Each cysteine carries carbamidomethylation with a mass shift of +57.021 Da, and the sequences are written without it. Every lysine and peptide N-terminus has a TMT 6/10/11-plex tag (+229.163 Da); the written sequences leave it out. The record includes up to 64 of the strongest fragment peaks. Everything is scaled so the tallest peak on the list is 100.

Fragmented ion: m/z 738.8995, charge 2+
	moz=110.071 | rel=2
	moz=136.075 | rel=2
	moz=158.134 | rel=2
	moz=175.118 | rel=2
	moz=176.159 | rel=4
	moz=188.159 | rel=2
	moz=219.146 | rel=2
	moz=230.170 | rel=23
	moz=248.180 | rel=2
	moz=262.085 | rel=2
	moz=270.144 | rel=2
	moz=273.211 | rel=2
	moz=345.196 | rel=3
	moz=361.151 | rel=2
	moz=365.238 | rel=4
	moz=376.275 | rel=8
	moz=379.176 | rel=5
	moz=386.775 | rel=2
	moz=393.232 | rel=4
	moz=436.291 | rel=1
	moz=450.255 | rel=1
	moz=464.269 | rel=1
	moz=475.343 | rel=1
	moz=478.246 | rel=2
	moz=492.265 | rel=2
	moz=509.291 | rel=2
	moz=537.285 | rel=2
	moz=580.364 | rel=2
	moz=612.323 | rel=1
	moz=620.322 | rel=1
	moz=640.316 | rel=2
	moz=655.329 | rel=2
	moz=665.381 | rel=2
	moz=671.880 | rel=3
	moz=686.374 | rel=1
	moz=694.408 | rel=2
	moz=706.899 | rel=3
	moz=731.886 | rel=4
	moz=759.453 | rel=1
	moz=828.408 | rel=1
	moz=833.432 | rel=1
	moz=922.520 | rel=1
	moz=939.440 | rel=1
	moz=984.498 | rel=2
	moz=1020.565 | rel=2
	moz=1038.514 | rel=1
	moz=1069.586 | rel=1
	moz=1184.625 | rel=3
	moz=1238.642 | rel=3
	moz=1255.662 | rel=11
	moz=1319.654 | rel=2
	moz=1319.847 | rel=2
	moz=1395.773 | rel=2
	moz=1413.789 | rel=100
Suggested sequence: YGSM(ox)VNGFK [very likely, 90%]
Calculated mass: 1475.7848 Da
Precursor error: -0.3 ppm
Explained intensity: 23%
Protein match: Phosphate carrier protein, mitochondrial (NEMVEDRAFT_v1g194342, A7SWV8)
Position in protein: 90-98
Organism: Nematostella vectensis
Peak labels: 230.170: tag ion; 376.275: y1; 365.238: a1; 393.232: b1; 706.899: p-CH4SO 2+; 509.291: a3; 580.364: y3; 537.285: b3; 694.408: y4; 136.075: imm(Y); 1020.565: y8-CH4SO; 620.322: b4-CH4SO; 450.255: b2; 833.432: b6-CH4SO

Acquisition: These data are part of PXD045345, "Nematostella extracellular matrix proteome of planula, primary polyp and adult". Derived from Nematostella vectensis. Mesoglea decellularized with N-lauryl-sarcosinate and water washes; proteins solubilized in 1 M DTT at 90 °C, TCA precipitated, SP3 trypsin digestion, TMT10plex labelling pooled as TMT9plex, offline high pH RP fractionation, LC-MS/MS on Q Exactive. Protease for the digest: trypsin. Recorded on Q Exactive.